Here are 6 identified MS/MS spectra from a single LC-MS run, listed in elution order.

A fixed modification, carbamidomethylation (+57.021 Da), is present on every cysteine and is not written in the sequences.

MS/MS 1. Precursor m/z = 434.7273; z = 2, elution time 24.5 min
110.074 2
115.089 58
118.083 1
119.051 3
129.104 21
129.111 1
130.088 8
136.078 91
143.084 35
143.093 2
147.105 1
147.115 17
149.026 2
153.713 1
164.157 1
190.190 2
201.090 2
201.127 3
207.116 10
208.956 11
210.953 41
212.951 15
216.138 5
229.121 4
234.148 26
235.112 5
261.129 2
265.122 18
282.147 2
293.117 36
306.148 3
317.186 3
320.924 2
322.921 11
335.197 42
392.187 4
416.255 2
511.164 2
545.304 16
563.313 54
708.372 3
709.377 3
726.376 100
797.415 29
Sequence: AAYEVTSK
Certainty: very high, 99%
Error: +7.2 ppm; Organism: Homo sapiens; Order taken from the database: E4-V5
Peak labels:
y(1): 147.115
y(2): 234.148
y(3): 335.197
y(5): 563.313
y(6): 726.376
y(7): 797.415
b(2): 143.084
b(3): 306.148
y(1)-H2O: 129.104
y(1)-NH3: 130.088
y(2)-H2O: 216.138
y(3)-H2O: 317.186
y(4)-H2O: 416.255
y(5)-H2O: 545.304
y(6)-H2O: 708.372
a(2): 115.089
int VT: 201.127
int AY-CO: 207.116
int EV: 229.121
int AY: 235.112
int YE-CO: 265.122
int YE: 293.117
int YEV: 392.187
immonium Y: 136.078

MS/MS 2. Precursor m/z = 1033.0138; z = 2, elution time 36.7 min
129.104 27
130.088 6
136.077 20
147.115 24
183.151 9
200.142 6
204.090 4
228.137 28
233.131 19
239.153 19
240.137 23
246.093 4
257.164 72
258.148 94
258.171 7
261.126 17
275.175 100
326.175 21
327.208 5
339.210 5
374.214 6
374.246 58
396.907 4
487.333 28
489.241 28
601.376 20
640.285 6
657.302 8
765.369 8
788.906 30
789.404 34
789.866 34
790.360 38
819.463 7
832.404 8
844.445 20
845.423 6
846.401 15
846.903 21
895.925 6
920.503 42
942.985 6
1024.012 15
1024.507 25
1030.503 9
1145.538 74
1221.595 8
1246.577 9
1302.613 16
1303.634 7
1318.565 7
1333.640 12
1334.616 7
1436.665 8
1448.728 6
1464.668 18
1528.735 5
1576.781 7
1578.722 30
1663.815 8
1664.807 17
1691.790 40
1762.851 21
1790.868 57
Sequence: YPLDGAARGEDTSMNLVQK
Certainty: very high, 99%
Error: +8.9 ppm; Organism: Homo sapiens; Order taken from the database: Y1-P2, G5-A6, A7-R8, G9-E10
Peak labels:
y(1): 147.115
y(2): 275.175
y(3): 374.246
y(4): 487.333
y(5): 601.376
y(7): 819.463
y(8): 920.503
y(11): 1221.595
y(13): 1448.728
y(15): 1576.781
y(15)²⁺: 788.906
b(2): 261.126
b(3): 374.214
b(4): 489.241
b(8): 844.445
b(10): 1030.503
b(11): 1145.538
b(12): 1246.577
b(13): 1333.640
b(14): 1464.668
b(15): 1578.722
b(15)²⁺: 789.866
b(16): 1691.790
b(16)²⁺: 846.401
b(17): 1790.868
b(17)²⁺: 895.925
y(1)-H2O: 129.104
y(1)-NH3: 130.088
y(2)-H2O: 257.164
y(2)-NH3: 258.148
y(18)-NH3²⁺: 942.985
a(2): 233.131
a(14): 1436.665
prec-H2O²⁺: 1024.012
prec-NH3²⁺: 1024.507
int NL-CO: 200.142
int NL: 228.137
int MN: 246.093
int PLD: 326.175
int NLV: 327.208
immonium Y: 136.077
y(15)²⁺ isotope: 789.404
b(15)²⁺ isotope: 790.360
b(16)²⁺ isotope: 846.903

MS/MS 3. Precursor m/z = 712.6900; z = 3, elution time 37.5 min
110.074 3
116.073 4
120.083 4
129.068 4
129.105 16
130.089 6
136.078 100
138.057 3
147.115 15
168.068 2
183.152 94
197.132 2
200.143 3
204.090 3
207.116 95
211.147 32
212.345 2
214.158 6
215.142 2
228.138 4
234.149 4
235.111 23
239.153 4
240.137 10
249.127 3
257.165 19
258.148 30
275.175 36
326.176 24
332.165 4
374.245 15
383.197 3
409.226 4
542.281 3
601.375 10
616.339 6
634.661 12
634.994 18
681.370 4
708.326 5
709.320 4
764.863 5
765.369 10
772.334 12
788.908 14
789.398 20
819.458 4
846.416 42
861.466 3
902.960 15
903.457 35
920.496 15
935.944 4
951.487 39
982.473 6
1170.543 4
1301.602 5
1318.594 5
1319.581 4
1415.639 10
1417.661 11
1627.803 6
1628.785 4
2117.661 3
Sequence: AYPLDGAARGEDTSMNLVQK
Certainty: high, 90%
Error: +7.7 ppm; Organism: Homo sapiens; Order taken from the database: A1-Y2, G6-D12, S14-M15, N16-L17
Peak labels:
y(1): 147.115
y(2): 275.175
y(3): 374.245
y(5): 601.375
y(7): 819.458
y(8): 920.496
y(15)²⁺: 788.908
y(16)²⁺: 846.416
y(17)²⁺: 902.960
y(18)²⁺: 951.487
y(18)³⁺: 634.661
b(2): 235.111
b(3): 332.165
y(1)-H2O: 129.105
y(1)-NH3: 130.089
y(2)-H2O: 257.165
y(2)-NH3: 258.148
a(2): 207.116
int GA: 129.068
int PL-CO: 183.152
int NL-CO: 200.143
int PL: 211.147
int NL: 228.138
int PLD: 326.176
int PLDG: 383.197
immonium Y: 136.078
y(18)³⁺ isotope: 634.994

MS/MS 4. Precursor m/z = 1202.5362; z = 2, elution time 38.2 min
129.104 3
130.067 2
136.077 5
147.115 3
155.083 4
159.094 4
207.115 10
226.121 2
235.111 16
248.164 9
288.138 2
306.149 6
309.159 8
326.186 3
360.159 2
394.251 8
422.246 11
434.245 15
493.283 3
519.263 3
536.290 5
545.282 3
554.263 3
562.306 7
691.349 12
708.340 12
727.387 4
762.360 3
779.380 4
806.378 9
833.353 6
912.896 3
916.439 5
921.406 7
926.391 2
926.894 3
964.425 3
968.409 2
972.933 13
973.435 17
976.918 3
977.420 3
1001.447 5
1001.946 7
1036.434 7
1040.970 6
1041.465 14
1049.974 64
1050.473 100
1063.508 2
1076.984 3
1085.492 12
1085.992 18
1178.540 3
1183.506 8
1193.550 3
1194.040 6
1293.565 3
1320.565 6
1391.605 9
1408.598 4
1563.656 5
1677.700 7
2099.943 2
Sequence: AYAPGPGINGDAHFDDDEQWTK
Certainty: very high, 99%
Error: +7.3 ppm; Organism: Homo sapiens; Order taken from the database: A1-Y2, P6-I8, G10-D11
Peak labels:
y(1): 147.115
y(2): 248.164
y(3): 434.245
y(4): 562.306
y(5): 691.349
y(6): 806.378
y(7): 921.406
y(8): 1036.434
y(9): 1183.506
y(10): 1320.565
y(11): 1391.605
y(13): 1563.656
y(14): 1677.700
y(17)²⁺: 972.933
y(18)²⁺: 1001.447
y(19)²⁺: 1049.974
y(20)²⁺: 1085.492
b(2): 235.111
b(3): 306.149
b(8): 727.387
y(1)-H2O: 129.104
y(4)-NH3: 545.282
y(17)-NH3²⁺: 964.425
y(19)-H2O²⁺: 1040.970
y(19)-NH3²⁺: 1041.465
y(20)-NH3²⁺: 1076.984
b(3)-H2O: 288.138
b(18)-H2O²⁺: 912.896
b(19)-H2O²⁺: 976.918
a(2): 207.115
prec-NH3²⁺: 1194.040
int PG: 155.083
int APG: 226.121
int PGPG: 309.159
int PGPGI: 422.246
int PGPGIN: 536.290
int PGINGD: 554.263
immonium Y: 136.077
immonium W: 159.094
y(17)²⁺ isotope: 973.435
b(19)-H2O²⁺ isotope: 977.420
y(18)²⁺ isotope: 1001.946
y(19)²⁺ isotope: 1050.473
y(20)²⁺ isotope: 1085.992

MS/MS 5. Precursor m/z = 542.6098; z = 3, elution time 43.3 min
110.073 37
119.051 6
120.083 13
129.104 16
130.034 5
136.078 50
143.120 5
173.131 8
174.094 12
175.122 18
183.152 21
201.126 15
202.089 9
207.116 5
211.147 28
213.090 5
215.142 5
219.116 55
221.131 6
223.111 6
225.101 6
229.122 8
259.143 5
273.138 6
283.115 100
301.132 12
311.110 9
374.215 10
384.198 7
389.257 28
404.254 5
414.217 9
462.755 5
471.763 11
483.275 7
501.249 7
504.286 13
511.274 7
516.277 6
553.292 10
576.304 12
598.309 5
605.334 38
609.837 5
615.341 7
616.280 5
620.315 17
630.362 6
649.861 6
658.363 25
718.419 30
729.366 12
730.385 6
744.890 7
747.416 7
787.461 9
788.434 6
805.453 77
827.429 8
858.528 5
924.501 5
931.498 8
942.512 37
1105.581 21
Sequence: M(ox)YPLYHSLTDLTR
Certainty: very high, 99%
Error: +9.6 ppm; Organism: Homo sapiens; Order taken from the database: M1-Y2, L11-T12
Peak labels:
y(1): 175.122
y(3): 389.257
y(4): 504.286
y(5): 605.334
y(6): 718.419
y(7): 805.453
y(8): 942.512
y(8)²⁺: 471.763
y(9): 1105.581
y(9)²⁺: 553.292
y(10)²⁺: 609.837
y(11)²⁺: 658.363
b(2): 311.110
y(2)-NH3: 259.143
y(7)-NH3: 788.434
y(8)-H2O: 924.501
y(8)-H2O²⁺: 462.755
b(5)-CH4SO: 620.315
a(2): 283.115
int SL-CO: 173.131
int PL-CO: 183.152
int SL: 201.126
int PL: 211.147
int LT: 215.142
int HS: 225.101
int DL: 229.122
int YH-CO: 273.138
int YH: 301.132
int YPL: 374.215
int LYH: 414.217
int LYHS: 501.249
int PLYH: 511.274
int PLYHS: 598.309
immonium H: 110.073
immonium Y: 136.078

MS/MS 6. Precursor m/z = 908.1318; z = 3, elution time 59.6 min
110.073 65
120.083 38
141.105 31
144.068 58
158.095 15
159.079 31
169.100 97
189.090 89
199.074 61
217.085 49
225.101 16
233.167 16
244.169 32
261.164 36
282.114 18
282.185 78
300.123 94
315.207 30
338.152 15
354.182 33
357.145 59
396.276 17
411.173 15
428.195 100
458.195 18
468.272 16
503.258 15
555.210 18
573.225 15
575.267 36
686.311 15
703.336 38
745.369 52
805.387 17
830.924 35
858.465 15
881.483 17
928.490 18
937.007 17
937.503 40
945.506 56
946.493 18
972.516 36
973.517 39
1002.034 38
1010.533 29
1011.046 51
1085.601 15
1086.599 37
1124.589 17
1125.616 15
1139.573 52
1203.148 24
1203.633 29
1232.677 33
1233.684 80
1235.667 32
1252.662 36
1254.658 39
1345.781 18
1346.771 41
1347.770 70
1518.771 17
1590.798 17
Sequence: DTTGTNLFLVAAHEIGHSLGLFHSAN
Certainty: high, 90%
Error: +8.3 ppm; Organism: Homo sapiens; Order taken from the database: D1-T2, G4-L7, L9-V10, H13-E14, G16-H17, G20-L21, H23-N26
Peak labels:
y(4): 428.195
y(5): 575.267
y(7): 745.369
y(8): 858.465
y(9): 945.506
y(11): 1139.573
y(12): 1252.662
y(14): 1518.771
y(16)²⁺: 830.924
y(18)²⁺: 937.007
y(19)²⁺: 1010.533
y(23)²⁺: 1203.148
b(2): 217.085
b(7): 703.336
y(4)-NH3: 411.173
y(18)-NH3²⁺: 928.490
y(19)-NH3²⁺: 1002.034
b(2)-H2O: 199.074
b(3)-H2O: 300.123
b(4)-H2O: 357.145
b(5)-H2O: 458.195
b(6)-NH3: 573.225
b(7)-NH3: 686.311
a(2): 189.090
int TG: 159.079
int HS: 225.101
int LF-CO: 233.167
int LF: 261.164
int AHE: 338.152
immonium H: 110.073
immonium F: 120.083

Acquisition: The sample material stems from Homo sapiens. Peptides were fragmented with HCD.